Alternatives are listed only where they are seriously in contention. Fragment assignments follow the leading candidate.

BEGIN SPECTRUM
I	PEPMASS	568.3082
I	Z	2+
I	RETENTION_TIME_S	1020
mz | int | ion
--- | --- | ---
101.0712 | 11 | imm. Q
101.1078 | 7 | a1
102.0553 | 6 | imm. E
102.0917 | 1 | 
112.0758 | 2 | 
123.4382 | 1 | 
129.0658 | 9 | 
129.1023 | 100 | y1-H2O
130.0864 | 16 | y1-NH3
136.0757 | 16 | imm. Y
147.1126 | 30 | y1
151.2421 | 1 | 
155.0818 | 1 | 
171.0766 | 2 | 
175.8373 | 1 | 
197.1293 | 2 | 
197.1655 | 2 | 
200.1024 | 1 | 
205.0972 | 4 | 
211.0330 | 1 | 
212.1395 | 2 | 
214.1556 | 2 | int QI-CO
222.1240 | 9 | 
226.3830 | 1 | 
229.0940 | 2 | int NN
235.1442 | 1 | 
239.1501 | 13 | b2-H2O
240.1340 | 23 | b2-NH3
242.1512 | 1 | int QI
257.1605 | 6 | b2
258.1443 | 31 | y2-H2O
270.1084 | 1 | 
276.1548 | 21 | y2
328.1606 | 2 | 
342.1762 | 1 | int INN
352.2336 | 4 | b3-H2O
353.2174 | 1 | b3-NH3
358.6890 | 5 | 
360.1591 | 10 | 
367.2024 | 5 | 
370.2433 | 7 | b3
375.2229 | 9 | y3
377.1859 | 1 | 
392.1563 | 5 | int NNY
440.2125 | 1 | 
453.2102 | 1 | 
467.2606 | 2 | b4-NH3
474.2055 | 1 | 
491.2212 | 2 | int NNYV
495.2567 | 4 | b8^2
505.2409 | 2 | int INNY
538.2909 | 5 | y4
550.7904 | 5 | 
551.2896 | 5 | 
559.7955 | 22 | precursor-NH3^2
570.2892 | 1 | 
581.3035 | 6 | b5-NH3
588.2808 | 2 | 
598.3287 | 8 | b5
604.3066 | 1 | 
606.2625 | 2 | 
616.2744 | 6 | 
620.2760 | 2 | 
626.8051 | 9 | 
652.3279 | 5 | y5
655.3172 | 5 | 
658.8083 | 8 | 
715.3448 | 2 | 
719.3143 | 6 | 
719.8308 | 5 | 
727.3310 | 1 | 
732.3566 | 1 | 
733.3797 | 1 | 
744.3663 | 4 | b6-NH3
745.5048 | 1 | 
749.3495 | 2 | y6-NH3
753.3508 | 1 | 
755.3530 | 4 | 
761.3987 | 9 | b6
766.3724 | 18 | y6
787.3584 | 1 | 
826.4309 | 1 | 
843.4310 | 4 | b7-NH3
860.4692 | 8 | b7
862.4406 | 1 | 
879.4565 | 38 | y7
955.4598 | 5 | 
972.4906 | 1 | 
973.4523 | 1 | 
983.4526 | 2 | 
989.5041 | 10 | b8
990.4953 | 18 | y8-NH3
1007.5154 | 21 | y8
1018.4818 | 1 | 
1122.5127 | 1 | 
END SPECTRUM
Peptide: KQINNYVEK, probability 0.99
Mods: none; Chemical formula: C50H82N14O16; Calculated mass: 1134.6033 Da; Error: -1.3 ppm; Matched intensity: 76%; Backbone bonds with an ion: 8 of 8; Neutral mass: 1134.602 Da

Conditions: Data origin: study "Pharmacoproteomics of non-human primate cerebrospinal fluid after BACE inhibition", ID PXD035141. This one is from Macaca mulatta. Sample conditions: material: cerebrospinal fluid. Proteolysis was carried out with trypsin. The instrument in this experiment was Q Exactive; ions were fragmented by HCD.